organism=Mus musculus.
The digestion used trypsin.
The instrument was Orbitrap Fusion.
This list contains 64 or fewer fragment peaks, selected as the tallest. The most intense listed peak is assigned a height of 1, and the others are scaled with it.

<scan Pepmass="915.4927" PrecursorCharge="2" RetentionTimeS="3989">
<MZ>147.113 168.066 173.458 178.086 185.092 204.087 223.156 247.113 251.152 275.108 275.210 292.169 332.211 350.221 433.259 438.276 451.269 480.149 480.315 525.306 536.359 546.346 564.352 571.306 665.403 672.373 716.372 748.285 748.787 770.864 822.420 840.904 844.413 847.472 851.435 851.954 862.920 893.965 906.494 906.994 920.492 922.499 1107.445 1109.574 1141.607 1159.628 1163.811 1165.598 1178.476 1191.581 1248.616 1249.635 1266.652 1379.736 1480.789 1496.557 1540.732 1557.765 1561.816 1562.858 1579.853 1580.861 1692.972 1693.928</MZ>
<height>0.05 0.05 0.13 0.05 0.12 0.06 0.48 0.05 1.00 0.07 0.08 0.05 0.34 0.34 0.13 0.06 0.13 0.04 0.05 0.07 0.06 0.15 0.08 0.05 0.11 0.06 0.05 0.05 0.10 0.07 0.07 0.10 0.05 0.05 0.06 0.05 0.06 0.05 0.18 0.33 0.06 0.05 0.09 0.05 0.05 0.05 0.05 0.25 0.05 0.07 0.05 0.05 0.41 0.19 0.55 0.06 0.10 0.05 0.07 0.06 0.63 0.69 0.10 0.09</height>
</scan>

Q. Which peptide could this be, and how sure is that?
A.
  HLVTLTGSTFTFSYKK [very strong]

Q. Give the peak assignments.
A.
y1 147.11
y2 275.21
y3 438.28
y4 525.31
y5 672.37
y7 920.49
y10 1165.60
y11 1266.65
y12 1379.74
y13 1480.79
y14 1579.85
b2 251.15
b3 350.22
b4 451.27
b5 564.35
b6 665.40
y11-H2O 1248.62
y11-NH3 1249.64
y14-H2O 1561.82
b3-H2O 332.21
b4-H2O 433.26
b5-H2O 546.35
a2 223.16
a5 536.36
precursor-H2O(2+) 906.49
precursor-NH3(2+) 906.99
int YK 292.17
y14 M+1 1580.86